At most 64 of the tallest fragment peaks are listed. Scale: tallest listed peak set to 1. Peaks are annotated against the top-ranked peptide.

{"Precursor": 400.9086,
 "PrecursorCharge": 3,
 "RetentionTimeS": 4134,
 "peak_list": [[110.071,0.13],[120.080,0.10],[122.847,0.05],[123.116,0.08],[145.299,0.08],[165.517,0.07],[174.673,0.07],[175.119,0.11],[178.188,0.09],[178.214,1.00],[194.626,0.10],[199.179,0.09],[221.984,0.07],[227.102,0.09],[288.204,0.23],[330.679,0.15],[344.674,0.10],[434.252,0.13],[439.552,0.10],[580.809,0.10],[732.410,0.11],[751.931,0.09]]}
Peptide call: none found

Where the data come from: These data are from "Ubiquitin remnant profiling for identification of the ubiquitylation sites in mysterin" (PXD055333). The sample originates from Homo sapiens. Sample conditions: strain: HEK293T; material: cells; genotype: mysterin RING finger and RZ finger mutant (H4014N/H4509A) overexpression; extract: K-ε-GG ubiquitin remnant peptide enrichment. Digestion enzyme: trypsin. How were the spectra acquired? On Orbitrap Fusion Lumos, using HCD.